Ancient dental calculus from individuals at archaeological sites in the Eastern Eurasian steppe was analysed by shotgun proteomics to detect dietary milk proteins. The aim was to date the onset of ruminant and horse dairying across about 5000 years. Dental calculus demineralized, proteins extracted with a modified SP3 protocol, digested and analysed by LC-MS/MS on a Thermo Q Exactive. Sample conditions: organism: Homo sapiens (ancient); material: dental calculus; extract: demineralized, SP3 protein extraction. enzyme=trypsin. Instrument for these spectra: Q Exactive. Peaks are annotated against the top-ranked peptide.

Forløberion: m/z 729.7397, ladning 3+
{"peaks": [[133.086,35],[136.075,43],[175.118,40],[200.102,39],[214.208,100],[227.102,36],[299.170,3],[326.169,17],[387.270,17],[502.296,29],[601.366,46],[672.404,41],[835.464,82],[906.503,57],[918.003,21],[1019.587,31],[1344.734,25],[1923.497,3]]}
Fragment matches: 175.118 (y1 +R); 387.270 (y3 +LV); 502.296 (y4 +D); 601.366 (y5 +V); 672.404 (y6 +A); 835.464 (y7 +Y); 906.503 (y8 +A); 1019.587 (y9 +L); 200.102 (b2 +AQ); 299.170 (b3 +V); 227.102 (int. PE); 326.169 (int. PEV); 136.075 (imm Y)
Potential peptides:
1) AQVSTVGVTPEVLAYAVDLVR (0.99)
Modifications: none | Chemical formula: C98H163N25O31 | Monoisotopic mass: 2186.1947 Da | Precursor mass error: +1.2 ppm | Explained intensity: 72% | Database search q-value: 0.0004 | Precursor neutral mass: 2186.197 Da | Residues the ladder does not order: A1-Q2, S4-V12, L19-V20